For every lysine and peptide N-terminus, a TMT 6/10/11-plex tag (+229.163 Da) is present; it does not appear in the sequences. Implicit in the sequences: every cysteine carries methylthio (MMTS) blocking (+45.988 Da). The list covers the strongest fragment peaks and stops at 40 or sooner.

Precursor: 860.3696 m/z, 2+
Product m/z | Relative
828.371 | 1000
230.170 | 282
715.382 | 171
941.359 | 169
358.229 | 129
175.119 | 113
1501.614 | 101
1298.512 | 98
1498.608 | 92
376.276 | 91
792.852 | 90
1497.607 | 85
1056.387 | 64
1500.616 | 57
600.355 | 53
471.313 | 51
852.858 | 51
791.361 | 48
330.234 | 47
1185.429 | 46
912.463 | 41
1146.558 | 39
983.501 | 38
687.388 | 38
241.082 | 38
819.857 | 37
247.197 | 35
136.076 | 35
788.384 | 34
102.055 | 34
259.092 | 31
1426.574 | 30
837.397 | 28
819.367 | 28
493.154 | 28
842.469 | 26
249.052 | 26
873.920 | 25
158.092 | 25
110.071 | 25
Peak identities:
ion	m/z
Imm-E	102.055
Imm-Y	136.076
y1-NH3	158.092
y1	175.119
whole tag	230.170
a1	330.234
b1	358.229
b2	471.313
y4-NH3	493.154
b3	600.355
a4	687.388
b4	715.382
prec-CH4SO^2	828.371
b6-CH4SO	912.463
y8-CH4SO	941.359
b7-CH4SO	983.501
y9-CH4SO	1056.387
b8-CH4SO	1146.558
y10-CH4SO	1185.429
y11-CH4SO	1298.512
Best hit: QLEDM(+15.99)NAYCGER
Confidence: 0.90
Next best: none in contention
Modifications: oxidation on M5; Error: -1.1 ppm; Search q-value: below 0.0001; Protein: Myosin-binding protein C, slow-type (Mybpc1, A0A571BEN1); Residues: 334-345; Organism: Mus musculus; Observed mass: 1718.725 Da

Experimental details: The sample under study is from Mus musculus. Digestion enzyme: trypsin. These spectra were measured on Orbitrap Fusion Lumos.